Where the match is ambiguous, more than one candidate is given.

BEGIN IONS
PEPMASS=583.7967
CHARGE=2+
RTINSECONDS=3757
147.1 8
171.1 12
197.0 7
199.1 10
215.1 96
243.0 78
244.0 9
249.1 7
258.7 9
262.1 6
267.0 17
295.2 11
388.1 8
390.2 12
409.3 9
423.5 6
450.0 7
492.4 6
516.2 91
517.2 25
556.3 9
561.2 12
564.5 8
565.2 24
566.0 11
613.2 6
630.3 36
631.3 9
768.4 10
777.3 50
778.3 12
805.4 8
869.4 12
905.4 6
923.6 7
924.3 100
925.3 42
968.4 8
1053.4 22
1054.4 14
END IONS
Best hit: LEFFNPGGSAK
Confidence: near certain
Modifications: none
Molecular formula: C54H79N13O16
Monoisotopic mass: 1165.5768 Da
Cleavages seen: 7 of 10
Protein: Cysteine synthase (cysK, D6GPW2)
Protein positions: 33-43
Organism: Filifactor alocis
Residues whose order the peaks leave open: P6-G7, G8-A10
Peak labels: 147.1 -> y1; 215.1 -> a2; 243.0 -> b2; 258.7 -> y6++; 390.2 -> b3; 516.2 -> y6; 517.2 -> y6 iso1; 613.2 -> y7-NH3; 630.3 -> y7; 631.3 -> y7 iso1; 777.3 -> y8; 778.3 -> y8 iso1; 805.4 -> b7; 924.3 -> y9; 925.3 -> y9 iso1; 1053.4 -> y10; 1054.4 -> y10 iso1

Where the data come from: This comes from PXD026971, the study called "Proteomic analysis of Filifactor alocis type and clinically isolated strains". The sample was taken from Filifactor alocis. The proteins underwent trypsin digestion. Data were collected with HCD fragmentation on Orbitrap Fusion. Fragment tolerance: 0.5 m/z.